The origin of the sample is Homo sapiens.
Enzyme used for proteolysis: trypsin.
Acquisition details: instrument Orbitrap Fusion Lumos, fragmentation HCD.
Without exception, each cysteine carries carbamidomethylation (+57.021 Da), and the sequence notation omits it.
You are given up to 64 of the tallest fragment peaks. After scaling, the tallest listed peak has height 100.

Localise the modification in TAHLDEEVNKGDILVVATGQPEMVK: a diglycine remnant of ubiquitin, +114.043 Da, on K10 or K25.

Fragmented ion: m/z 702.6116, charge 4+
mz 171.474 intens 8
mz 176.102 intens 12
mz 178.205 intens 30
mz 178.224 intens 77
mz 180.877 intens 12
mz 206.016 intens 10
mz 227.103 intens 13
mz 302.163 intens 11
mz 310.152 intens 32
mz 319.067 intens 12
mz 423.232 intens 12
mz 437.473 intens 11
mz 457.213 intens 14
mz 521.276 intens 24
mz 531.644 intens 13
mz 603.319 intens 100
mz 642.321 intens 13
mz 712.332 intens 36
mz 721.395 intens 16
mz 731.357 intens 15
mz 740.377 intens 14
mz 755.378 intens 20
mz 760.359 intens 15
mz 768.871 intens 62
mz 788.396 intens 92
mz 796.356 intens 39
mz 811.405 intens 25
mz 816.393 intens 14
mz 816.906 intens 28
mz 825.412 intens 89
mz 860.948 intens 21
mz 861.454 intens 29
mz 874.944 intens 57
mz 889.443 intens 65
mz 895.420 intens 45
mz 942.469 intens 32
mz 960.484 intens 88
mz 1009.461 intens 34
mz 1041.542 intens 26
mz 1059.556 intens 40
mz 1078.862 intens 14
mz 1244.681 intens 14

The site turns out to be K10: TAHLDEEVNK(gg)GDILVVATGQPEMVK. The ion evidence from y5 at 603.319, y7 at 788.396 and b14(2+) at 825.412 matches a modified K10 and not a modification on K25.

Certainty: firm
Annotation: 603.319 = y5, 302.163 = y5(2+), 788.396 = y7, 889.443 = y8, 960.484 = y9, 1059.556 = y10, 310.152 = b3, 423.232 = b4, 796.356 = b7, 895.420 = b8, 1009.461 = b9, 712.332 = b12(2+), 768.871 = b13(2+), 825.412 = b14(2+), 874.944 = b15(2+), 942.469 = y9-H2O, 1041.542 = y10-H2O, 521.276 = y10-H2O(2+), 760.359 = b13-NH3(2+), 816.906 = b14-NH3(2+), 227.103 = internal PE, 457.213 = internal PEMV